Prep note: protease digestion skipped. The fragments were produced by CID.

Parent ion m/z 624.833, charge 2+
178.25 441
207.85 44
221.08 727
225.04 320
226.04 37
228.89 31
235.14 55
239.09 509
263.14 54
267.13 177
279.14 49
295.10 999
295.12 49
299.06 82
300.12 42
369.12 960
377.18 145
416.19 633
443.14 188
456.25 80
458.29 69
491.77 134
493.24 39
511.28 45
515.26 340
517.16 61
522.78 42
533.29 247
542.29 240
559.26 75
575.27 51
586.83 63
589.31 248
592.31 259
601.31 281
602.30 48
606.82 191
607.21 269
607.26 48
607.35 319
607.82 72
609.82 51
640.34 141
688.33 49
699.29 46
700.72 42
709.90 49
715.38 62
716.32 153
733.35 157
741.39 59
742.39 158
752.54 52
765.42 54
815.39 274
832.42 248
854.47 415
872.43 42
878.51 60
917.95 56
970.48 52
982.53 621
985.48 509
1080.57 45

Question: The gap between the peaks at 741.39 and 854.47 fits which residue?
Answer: A difference of 113.08 is observed; it matches leucine or isoleucine (L/I), residue mass 113.08.

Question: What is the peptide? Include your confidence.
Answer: APSDLRTIQTF (confidence 0.99)

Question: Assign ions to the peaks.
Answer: {"y2": 267.13, "y6": 765.42, "y7": 878.51, "y9": 1080.57, "y10++": 589.31, "b6": 640.34, "b7": 741.39, "b8": 854.47, "b9": 982.53, "b9++": 491.77, "b10++": 542.29, "y3-H2O": 377.18, "y5-NH3": 592.31, "b10-H2O++": 533.29, "internal PSD": 300.12}

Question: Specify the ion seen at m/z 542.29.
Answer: m/z 542.29 is b10++: the first 10 residues (APSDLRTIQT), charge 2+.

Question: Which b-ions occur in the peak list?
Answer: b6, b7, b8, b9 and b10.

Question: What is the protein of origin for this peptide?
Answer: PHD finger protein 23 (PHF23, Q9BUL5), residues 80 to 90.

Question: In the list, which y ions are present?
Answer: y2, y6, y7, y9 and y10.